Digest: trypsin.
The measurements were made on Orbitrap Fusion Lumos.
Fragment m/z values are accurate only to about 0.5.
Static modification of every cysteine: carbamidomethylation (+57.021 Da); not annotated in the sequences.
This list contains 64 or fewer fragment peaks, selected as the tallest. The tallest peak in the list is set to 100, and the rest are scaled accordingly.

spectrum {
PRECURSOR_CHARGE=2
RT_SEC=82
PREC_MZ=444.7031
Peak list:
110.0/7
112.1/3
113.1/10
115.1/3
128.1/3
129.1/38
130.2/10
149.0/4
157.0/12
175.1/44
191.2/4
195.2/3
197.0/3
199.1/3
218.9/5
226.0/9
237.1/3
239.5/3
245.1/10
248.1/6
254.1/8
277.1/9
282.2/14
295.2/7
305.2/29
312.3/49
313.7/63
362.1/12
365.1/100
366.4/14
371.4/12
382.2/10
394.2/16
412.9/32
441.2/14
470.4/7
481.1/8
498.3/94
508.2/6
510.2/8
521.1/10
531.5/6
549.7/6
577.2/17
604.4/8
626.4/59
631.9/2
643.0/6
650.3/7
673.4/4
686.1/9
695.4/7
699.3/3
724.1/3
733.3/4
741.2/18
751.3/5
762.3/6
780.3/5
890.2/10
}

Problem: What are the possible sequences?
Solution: M[Oxidation]DKGEHR
Probability correct: 0.99

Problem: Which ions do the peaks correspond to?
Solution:
m/z 110.0: imm(H)
m/z 175.1: y1
m/z 245.1: b2-H2O
m/z 295.2: y2-NH3
m/z 312.3: y2
m/z 313.7: y5^2+
m/z 371.4: y6^2+
m/z 441.2: y3
m/z 498.3: y4
m/z 577.2: b5
m/z 626.4: y5
m/z 741.2: y6

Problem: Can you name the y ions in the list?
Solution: y1, y2, y3, y4, y5 and y6.

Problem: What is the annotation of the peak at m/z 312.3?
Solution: The ion y2 gives the peak at m/z 312.3; it corresponds to the last 2 residues (HR), charge 1+.

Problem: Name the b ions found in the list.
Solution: b5.